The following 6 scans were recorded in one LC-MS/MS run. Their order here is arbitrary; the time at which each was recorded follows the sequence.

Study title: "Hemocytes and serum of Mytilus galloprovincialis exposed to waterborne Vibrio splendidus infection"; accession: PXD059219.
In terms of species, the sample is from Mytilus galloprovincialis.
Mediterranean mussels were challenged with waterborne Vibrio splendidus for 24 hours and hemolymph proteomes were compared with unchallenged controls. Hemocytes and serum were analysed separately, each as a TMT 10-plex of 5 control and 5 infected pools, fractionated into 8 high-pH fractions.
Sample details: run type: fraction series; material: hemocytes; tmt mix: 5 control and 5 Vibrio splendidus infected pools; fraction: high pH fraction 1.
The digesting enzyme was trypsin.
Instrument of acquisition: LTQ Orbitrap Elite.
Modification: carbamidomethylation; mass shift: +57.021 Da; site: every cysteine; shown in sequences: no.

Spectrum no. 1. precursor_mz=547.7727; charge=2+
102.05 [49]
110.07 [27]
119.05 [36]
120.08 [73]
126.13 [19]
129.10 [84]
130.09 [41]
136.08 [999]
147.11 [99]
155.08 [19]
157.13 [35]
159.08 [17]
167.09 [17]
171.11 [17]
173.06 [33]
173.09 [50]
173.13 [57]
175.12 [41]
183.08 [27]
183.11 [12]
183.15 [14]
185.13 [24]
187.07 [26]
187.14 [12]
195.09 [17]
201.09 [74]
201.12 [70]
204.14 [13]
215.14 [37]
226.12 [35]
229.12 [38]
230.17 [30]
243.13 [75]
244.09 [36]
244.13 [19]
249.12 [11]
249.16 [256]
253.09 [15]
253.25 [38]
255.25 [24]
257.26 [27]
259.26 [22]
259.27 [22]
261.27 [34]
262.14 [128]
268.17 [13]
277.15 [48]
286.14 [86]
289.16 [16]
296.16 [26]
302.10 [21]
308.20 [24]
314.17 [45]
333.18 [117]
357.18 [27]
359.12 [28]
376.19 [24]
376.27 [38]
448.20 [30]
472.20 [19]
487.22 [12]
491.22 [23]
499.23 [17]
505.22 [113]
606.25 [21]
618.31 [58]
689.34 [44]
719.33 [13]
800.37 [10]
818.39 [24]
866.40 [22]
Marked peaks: 102.05 -> E immonium; 129.10 -> y1-H2O; 130.09 -> y1-NH3; 136.08 -> Y immonium; 147.11 -> y1; 157.13 -> internal-AL-CO; 159.08 -> internal-DA-CO; 171.11 -> internal-LG; 173.06 -> internal-GD; 173.09 -> internal-EA-CO; 183.08 -> internal-EA-H2O; 185.13 -> internal-AL; 187.07 -> internal-DA; 201.09 -> internal-EA; 215.14 -> internal-LE-CO; 243.13 -> internal-LE; 244.09 -> internal-GDA; 244.13 -> y2-H2O; 249.16 -> a2; 262.14 -> y2; 277.15 -> b2; 286.14 -> internal-LGD; 296.16 -> internal-LEA-H2O; 302.10 -> internal-DAD; 314.17 -> internal-LEA; 333.18 -> y3; 357.18 -> internal-ALGD; 359.12 -> internal-GDAD; 448.20 -> y4; 487.22 -> y5-H2O; 505.22 -> y5; 618.31 -> y6; 689.34 -> y7; 800.37 -> y8-H2O; 818.39 -> y8
Leading candidate: YLEALGDADK
Conf.: 99%
Elution time: 82.2 minutes

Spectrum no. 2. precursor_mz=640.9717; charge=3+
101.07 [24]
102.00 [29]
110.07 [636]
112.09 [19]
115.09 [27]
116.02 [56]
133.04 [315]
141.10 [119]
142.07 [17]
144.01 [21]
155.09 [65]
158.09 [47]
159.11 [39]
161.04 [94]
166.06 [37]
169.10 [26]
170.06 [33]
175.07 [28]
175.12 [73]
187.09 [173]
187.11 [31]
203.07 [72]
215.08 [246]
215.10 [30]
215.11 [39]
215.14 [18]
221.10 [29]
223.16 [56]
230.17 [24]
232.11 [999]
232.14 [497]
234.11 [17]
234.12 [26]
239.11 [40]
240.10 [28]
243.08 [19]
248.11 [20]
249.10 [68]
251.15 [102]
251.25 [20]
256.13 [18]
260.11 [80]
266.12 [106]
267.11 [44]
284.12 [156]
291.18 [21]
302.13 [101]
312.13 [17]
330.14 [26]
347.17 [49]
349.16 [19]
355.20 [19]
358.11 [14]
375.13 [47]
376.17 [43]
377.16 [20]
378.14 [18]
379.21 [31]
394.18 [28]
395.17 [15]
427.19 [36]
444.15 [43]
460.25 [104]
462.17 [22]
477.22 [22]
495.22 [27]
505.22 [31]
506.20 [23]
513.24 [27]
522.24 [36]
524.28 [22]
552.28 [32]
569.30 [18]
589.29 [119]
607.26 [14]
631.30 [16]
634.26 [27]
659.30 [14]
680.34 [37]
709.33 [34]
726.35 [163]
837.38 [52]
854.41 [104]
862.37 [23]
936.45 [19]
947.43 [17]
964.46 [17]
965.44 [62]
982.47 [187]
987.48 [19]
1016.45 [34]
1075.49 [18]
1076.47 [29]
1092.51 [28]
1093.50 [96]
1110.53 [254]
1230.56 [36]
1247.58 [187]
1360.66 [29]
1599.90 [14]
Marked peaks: 101.07 -> Q immonium; 110.07 -> H immonium; 112.09 -> R-NH3 immonium; 133.04 -> a1; 158.09 -> y1-NH3; 159.11 -> internal-SV-CO; 169.10 -> internal-SV-H2O; 175.07 -> internal-DS-CO; 175.12 -> y1; 187.11 -> internal-SV; 203.07 -> internal-DS; 215.10 -> internal-VD; 215.11 -> y2-NH3; 223.16 -> internal-LH-CO; 232.11 -> a2; 232.14 -> y2; 239.11 -> internal-HE-CO; 249.10 -> internal-HE-H2O; 251.15 -> internal-LH; 260.11 -> b2; 266.12 -> internal-HQ; 267.11 -> internal-HE; 284.12 -> internal-VDS-H2O; 302.13 -> internal-VDS; 330.14 -> y3-NH3; 347.17 -> y3; 375.13 -> b3; 377.16 -> internal-QHE-H2O; 379.21 -> internal-LHQ; 394.18 -> internal-HQQ; 395.17 -> internal-QHE; 444.15 -> b4-H2O; 460.25 -> y4; 462.17 -> b4; 495.22 -> internal-HEID; 522.24 -> internal-HQQQ; 589.29 -> y5; 709.33 -> y6-NH3; 726.35 -> y6; 837.38 -> y7-NH3; 854.41 -> y7; 964.46 -> y8-H2O; 965.44 -> y8-NH3; 982.47 -> y8; 1092.51 -> y9-H2O; 1093.50 -> y9-NH3; 1110.53 -> y9; 1230.56 -> y10-NH3; 1247.58 -> y10; 1360.66 -> y11
Leading candidate: CVDSVLHQQQHEIDGR
Conf.: 99%
Elution time: 64.8 minutes

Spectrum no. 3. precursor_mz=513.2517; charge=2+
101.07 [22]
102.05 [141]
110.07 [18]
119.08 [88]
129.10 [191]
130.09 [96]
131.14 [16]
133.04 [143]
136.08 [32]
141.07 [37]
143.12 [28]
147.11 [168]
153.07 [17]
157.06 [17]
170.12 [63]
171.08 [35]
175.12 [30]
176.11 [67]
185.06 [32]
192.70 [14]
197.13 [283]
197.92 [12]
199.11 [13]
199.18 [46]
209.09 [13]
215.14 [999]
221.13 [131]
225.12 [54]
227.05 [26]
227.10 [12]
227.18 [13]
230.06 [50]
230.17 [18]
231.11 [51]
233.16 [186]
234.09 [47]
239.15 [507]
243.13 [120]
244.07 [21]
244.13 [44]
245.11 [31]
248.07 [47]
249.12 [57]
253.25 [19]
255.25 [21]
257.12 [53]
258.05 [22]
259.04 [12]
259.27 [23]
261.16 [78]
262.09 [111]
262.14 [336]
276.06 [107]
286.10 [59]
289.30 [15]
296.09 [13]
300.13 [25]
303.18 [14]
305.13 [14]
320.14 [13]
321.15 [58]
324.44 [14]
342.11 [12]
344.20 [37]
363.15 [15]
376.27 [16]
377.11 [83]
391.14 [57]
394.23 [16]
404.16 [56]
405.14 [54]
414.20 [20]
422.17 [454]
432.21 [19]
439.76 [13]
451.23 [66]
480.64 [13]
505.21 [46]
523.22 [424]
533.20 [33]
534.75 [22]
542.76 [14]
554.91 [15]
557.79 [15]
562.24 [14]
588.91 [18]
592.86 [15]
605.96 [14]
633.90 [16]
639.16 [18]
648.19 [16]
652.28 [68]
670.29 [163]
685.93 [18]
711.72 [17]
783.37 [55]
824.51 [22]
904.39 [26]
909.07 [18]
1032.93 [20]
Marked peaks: 102.05 -> a1; 129.10 -> y1-H2O; 130.09 -> y1-NH3; 133.04 -> C(cam) immonium; 147.11 -> y1; 199.18 -> internal-LL-CO; 215.14 -> a2; 221.13 -> internal-FT-CO; 225.12 -> b2-H2O; 227.18 -> internal-LL; 231.11 -> internal-FT-H2O; 233.16 -> internal-LF-CO; 234.09 -> internal-TC-CO; 243.13 -> b2; 244.07 -> internal-TC-H2O; 244.13 -> y2-H2O; 245.11 -> y2-NH3; 248.07 -> internal-CD-CO; 249.12 -> internal-FT; 261.16 -> internal-LF; 262.09 -> internal-TC; 262.14 -> y2; 276.06 -> internal-CD; 377.11 -> internal-TCD; 404.16 -> y3-H2O; 405.14 -> y3-NH3; 422.17 -> y3; 505.21 -> y4-H2O; 523.22 -> y4; 652.28 -> y5-H2O; 670.29 -> y5; 783.37 -> y6
Leading candidate: ELLFTCDK
Conf.: 99%
Elution time: 92.2 minutes

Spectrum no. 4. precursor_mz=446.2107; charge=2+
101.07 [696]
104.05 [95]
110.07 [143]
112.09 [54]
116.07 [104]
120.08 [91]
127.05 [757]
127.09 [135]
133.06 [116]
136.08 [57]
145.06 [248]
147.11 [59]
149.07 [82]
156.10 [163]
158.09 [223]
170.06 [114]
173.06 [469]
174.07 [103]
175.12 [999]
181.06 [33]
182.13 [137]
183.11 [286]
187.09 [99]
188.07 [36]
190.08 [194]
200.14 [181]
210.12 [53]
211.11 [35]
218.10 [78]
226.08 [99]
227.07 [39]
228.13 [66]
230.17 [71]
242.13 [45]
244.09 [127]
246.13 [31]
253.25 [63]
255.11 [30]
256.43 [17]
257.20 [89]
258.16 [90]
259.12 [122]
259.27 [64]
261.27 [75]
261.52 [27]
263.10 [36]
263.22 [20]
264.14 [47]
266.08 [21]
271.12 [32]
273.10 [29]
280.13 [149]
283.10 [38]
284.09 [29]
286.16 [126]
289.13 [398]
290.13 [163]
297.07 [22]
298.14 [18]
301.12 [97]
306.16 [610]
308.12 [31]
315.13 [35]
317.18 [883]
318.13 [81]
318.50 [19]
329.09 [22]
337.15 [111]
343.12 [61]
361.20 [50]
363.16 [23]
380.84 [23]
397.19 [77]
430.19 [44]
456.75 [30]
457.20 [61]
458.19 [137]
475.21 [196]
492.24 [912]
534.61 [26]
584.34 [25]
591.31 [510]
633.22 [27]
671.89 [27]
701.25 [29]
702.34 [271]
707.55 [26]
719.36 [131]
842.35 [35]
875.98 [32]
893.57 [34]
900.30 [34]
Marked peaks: 101.07 -> Q immonium; 104.05 -> M immonium; 112.09 -> R-NH3 immonium; 145.06 -> a2; 158.09 -> y1-NH3; 173.06 -> b2; 175.12 -> y1; 200.14 -> internal-QV-CO; 228.13 -> internal-QV; 244.09 -> internal-DQ; 258.16 -> internal-VW-CO; 283.10 -> b3-H2O; 284.09 -> b3-NH3; 286.16 -> internal-VW; 289.13 -> y2-NH3; 290.13 -> internal-WM-CO; 301.12 -> b3; 306.16 -> y2; 318.13 -> internal-WM; 475.21 -> y3-NH3; 492.24 -> y3; 591.31 -> y4; 702.34 -> y5-NH3; 719.36 -> y5
Leading candidate: GDQVWMR
Conf.: 95%
Elution time: 70.2 minutes

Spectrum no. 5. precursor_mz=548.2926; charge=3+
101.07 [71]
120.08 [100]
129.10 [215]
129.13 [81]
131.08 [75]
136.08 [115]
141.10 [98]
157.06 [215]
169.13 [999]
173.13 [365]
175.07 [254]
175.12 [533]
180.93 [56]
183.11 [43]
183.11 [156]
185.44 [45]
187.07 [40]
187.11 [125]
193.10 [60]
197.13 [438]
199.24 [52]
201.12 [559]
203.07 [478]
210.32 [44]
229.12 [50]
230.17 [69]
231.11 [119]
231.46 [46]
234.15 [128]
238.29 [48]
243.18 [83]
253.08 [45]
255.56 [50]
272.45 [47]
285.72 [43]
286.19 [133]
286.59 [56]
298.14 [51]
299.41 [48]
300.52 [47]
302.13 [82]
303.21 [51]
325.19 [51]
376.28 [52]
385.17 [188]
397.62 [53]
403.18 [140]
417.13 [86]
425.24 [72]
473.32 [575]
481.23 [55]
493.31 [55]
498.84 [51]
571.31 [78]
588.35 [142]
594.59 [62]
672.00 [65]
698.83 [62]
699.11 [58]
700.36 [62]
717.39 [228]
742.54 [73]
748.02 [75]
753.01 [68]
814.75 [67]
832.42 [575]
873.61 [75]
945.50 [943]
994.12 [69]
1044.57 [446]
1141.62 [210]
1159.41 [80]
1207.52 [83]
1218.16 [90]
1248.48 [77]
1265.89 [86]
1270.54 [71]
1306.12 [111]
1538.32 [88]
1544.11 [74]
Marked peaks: 169.13 -> internal-VP-CO; 173.13 -> internal-VT-CO; 175.07 -> a2; 175.12 -> y1; 183.11 -> internal-VT-H2O; 197.13 -> internal-VP; 201.12 -> internal-VT; 203.07 -> b2; 229.12 -> internal-ID; 286.19 -> y2-NH3; 302.13 -> b3; 303.21 -> y2; 385.17 -> b4-H2O; 403.18 -> b4; 417.13 -> internal-DEDG; 425.24 -> internal-PVID; 473.32 -> y4; 571.31 -> y10²⁺; 588.35 -> y5; 700.36 -> y6-NH3; 717.39 -> y6; 832.42 -> y7; 945.50 -> y8; 1044.57 -> y9; 1141.62 -> y10
Leading candidate: SDVTVPVIDEDGLKR
Conf.: 99%
Elution time: 100.8 minutes

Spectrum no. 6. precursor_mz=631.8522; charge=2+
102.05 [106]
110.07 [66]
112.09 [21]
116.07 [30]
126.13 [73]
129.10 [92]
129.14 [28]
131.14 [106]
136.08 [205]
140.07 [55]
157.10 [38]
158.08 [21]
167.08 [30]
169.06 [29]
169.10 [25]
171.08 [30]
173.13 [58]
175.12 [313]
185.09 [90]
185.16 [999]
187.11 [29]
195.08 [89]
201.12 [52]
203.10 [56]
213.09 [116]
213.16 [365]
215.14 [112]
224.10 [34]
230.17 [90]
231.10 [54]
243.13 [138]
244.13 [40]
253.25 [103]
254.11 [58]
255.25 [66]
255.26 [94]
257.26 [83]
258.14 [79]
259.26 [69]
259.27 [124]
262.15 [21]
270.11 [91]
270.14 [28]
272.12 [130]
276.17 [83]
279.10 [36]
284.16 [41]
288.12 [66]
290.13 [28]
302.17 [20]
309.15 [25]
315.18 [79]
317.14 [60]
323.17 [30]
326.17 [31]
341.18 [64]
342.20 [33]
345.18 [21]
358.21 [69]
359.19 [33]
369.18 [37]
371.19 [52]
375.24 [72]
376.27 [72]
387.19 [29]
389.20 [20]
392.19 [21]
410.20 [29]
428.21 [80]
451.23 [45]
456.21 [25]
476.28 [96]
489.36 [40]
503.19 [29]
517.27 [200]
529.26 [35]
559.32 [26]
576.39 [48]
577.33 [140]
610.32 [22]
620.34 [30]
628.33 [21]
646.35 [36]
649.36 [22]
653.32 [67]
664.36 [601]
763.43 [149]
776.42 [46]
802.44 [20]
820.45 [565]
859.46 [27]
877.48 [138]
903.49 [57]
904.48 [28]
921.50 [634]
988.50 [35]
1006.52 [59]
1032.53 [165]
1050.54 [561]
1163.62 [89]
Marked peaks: 102.05 -> E immonium; 112.09 -> R-NH3 immonium; 129.10 -> internal-GV-CO; 157.10 -> internal-GV; 169.10 -> internal-VS-H2O; 173.13 -> internal-TV-CO; 175.12 -> y1; 185.09 -> internal-TT-H2O; 185.16 -> a2; 187.11 -> internal-VS; 201.12 -> internal-TV; 203.10 -> internal-TT; 213.09 -> internal-ET-H2O; 213.16 -> b2; 215.14 -> internal-LE-CO; 231.10 -> internal-ET; 243.13 -> internal-LE; 244.13 -> internal-GVS; 258.14 -> internal-TGV; 270.11 -> internal-ETG-H2O; 272.12 -> internal-STT-H2O; 276.17 -> y2; 284.16 -> internal-TTV-H2O; 288.12 -> internal-ETG; 290.13 -> internal-STT; 302.17 -> internal-TTV; 342.20 -> b3; 345.18 -> internal-TGVS; 358.21 -> y3-NH3; 375.24 -> y3; 387.19 -> internal-ETGV; 389.20 -> internal-VSTT; 476.28 -> y4; 559.32 -> y5-H2O; 577.33 -> y5; 646.35 -> y6-H2O; 664.36 -> y6; 763.43 -> y7; 802.44 -> y8-H2O; 820.45 -> y8; 903.49 -> y9-H2O; 904.48 -> y9-NH3; 921.50 -> y9; 1032.53 -> y10-H2O; 1050.54 -> y10; 1163.62 -> y11
Leading candidate: VLETGVSTTVTR
Conf.: 99%
Elution time: 72.5 minutes